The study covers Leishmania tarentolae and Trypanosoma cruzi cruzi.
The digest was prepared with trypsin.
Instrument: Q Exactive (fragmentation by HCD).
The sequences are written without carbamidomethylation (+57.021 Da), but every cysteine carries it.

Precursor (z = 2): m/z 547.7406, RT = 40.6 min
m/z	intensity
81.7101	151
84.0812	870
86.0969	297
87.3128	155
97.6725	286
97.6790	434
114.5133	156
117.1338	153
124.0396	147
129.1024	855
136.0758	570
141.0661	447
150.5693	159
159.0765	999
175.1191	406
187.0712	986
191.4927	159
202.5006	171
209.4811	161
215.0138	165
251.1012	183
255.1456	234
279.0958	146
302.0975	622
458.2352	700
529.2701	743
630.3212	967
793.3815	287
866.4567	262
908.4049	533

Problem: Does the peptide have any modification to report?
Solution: No.

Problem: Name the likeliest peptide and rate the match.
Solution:
#1 GEDYTAGPER (0.99)

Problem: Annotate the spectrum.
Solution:
a2+: 159.0765
b2+: 187.0712
y6+: 630.3212
y5+: 529.2701
y4+: 458.2352
b3+: 302.0975
Y immonium: 136.0758
y8+: 908.4049
y1+: 175.1191
y7+: 793.3815
internal DY-CO: 251.1012
internal DY: 279.0958

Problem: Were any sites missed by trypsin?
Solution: No, none.

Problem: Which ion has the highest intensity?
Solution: For m/z 159.0765, the assignment is a2+: the first 2 residues (GE), charge 1+, minus CO.